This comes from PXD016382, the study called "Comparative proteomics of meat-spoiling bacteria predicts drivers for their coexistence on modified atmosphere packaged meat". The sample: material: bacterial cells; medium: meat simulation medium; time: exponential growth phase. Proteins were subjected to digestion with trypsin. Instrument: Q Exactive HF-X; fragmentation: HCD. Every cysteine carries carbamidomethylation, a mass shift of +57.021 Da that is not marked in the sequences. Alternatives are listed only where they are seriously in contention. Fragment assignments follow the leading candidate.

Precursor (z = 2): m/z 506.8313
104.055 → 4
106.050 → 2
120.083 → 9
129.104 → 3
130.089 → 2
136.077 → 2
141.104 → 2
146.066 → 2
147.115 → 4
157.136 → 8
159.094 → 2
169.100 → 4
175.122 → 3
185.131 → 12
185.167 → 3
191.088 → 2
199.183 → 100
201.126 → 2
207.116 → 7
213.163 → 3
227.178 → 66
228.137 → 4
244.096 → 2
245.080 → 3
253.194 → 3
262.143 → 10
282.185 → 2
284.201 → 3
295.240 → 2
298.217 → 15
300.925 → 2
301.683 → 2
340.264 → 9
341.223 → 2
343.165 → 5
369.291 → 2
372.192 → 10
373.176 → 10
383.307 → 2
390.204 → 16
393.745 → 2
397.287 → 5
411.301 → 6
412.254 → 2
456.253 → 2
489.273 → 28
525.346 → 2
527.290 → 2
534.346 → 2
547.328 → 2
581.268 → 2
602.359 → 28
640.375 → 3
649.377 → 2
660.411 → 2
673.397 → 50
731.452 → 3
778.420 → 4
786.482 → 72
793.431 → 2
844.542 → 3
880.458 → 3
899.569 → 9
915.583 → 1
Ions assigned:
* 147.115 = y1
* 262.143 = y2
* 390.204 = y3
* 489.273 = y4
* 602.359 = y5
* 301.683 = y5++
* 673.397 = y6
* 786.482 = y7
* 393.745 = y7++
* 899.569 = y8
* 227.178 = b2
* 340.264 = b3
* 411.301 = b4
* 129.104 = y1-H2O
* 130.089 = y1-NH3
* 372.192 = y3-H2O
* 373.176 = y3-NH3
* 199.183 = a2
* 383.307 = a4
* 157.136 = int LA-CO
* 185.131 = int LA
* 185.167 = int IV-CO
* 213.163 = int IV
* 228.137 = int VQ
* 244.096 = int QD
* 284.201 = int AIV
* 298.217 = int LLA
* 341.223 = int IVQ
* 343.165 = int VQD
* 397.287 = int LAIV
* 456.253 = int IVQD
Hits:
1. LLLAIVQDK (favoured, 75%)
2. LILAIVQDK (outside chance, 25%)
Mass alone cannot separate the I and L versions.
Observed mass: 1011.648 Da